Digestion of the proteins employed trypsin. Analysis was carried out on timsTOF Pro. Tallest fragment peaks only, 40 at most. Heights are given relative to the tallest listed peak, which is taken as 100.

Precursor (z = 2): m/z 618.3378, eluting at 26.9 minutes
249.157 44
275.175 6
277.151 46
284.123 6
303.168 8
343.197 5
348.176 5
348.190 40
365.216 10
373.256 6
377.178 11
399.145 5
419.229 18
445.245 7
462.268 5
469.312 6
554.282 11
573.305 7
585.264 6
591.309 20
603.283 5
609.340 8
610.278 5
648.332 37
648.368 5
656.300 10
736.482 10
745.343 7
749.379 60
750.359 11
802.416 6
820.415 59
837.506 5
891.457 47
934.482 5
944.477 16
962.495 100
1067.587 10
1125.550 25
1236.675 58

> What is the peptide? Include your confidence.
PADDTHLLVVR
Reliability: 98%

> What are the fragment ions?
b9 962.495; b9-H2O 944.477; y9 1067.587; y6 736.482; precursor-H2O^2 609.340; b3 284.123; y3 373.256; y4-NH3 469.312; b4 399.145

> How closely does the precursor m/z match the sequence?
The theoretical m/z is 618.3408, which gives an error of -4.8 ppm.

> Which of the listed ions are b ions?
b3, b4 and b9.